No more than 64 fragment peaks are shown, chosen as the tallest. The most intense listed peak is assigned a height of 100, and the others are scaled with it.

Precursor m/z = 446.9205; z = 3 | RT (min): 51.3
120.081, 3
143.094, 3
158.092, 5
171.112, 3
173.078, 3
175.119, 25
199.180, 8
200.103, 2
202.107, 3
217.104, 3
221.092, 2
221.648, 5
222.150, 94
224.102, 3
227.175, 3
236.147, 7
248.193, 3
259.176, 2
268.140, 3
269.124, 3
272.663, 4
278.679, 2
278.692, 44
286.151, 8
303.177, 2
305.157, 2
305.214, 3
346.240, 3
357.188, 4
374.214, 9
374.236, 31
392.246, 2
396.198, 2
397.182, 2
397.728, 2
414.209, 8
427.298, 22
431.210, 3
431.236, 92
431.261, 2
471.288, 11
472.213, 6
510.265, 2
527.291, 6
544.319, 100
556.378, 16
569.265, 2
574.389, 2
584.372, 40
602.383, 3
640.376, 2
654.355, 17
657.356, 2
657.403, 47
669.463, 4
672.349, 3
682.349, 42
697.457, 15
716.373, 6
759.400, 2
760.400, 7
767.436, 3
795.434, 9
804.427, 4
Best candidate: [TMTpro]-S[Phospho]PLLLGAQR
Posterior probability: 99%
Mods: a TMTpro tag on the N-terminus and phosphorylation on S1
Cleavages seen: 8 of 8
From protein: Rho guanine nucleotide exchange factor 26 (ARHGEF26, Q96DR7)
Residues: 80-88
Measured neutral mass: 1337.740 Da
Residues the ladder does not order: none
Assigned peaks: y1-17 = 158.092, internal-LG = 171.112, y1 = 175.119, internal-LL-28 = 199.180, internal-AQ = 200.103, internal-LL = 227.175, y5^2 = 272.663, y2-17 = 286.151, y2 = 303.177, tag ion = 305.214, y3-17 = 357.188, y3 = 374.214, y4-17 = 414.209, y4 = 431.236, b2-98 = 471.288, b1 = 472.213, y5-17 = 527.291, y5 = 544.319, b2 = 569.265, b3-98 = 584.372, y6-17 = 640.376, a3 = 654.355, y6 = 657.403, b3 = 682.349, b4-98 = 697.457, a4 = 767.436, b4 = 795.434

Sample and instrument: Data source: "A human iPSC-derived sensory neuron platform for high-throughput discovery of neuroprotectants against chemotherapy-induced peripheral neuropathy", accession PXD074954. Biological source: Homo sapiens. Conditions of this sample: run type: fraction series; extract: Fe-NTA phosphopeptide enrichment; fraction: 3. Enzymatic digestion was performed using trypsin. Instrument: Orbitrap Ascend; fragmentation: HCD.